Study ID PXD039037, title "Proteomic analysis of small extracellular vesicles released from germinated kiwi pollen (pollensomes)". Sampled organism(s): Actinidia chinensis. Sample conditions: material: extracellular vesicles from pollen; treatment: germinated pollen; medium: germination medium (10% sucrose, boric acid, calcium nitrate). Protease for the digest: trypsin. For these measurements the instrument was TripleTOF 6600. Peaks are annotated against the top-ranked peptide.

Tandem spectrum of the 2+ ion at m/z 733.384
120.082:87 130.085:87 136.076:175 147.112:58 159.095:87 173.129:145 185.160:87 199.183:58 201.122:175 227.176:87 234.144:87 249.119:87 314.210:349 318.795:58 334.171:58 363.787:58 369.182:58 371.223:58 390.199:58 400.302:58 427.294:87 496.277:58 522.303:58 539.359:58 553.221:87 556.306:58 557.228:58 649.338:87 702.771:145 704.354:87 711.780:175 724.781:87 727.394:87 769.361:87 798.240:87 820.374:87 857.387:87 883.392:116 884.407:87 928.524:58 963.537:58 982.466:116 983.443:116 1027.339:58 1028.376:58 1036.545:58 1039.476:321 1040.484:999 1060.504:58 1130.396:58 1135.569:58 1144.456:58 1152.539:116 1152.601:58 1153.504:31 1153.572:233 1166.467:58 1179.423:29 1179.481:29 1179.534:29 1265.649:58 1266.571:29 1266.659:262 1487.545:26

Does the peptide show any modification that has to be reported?
Nope.

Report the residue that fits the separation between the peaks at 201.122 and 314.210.
A gap of 113.088 fits leucine or isoleucine (L/I), residue mass 113.084.

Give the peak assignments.
147.112 y1 +K | 883.392 y7 | 982.466 y8 +V | 1039.476 y9 +G | 1152.539 y10 +L | 1265.649 y11 +L | 201.122 b2 +TV | 314.210 b3 +L | 427.294 b4 +L | 130.085 y1-NH3 | 173.129 a2 | 120.082 imm F

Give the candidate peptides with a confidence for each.
TVLLGVDDMDIFK (confidence 99%)

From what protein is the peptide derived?
alpha,alpha-trehalose-phosphate synthase (UDP-forming) (CEY00_Acc29021, A0A2R6PIC5), residues 336 to 348; it is shared, with other genes numbering 3.

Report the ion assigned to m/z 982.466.
Peak m/z 982.466 -> y8: the last 8 residues (VDDMDIFK), charge 1+.

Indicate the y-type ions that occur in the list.
y1, y7, y8, y9, y10 and y11.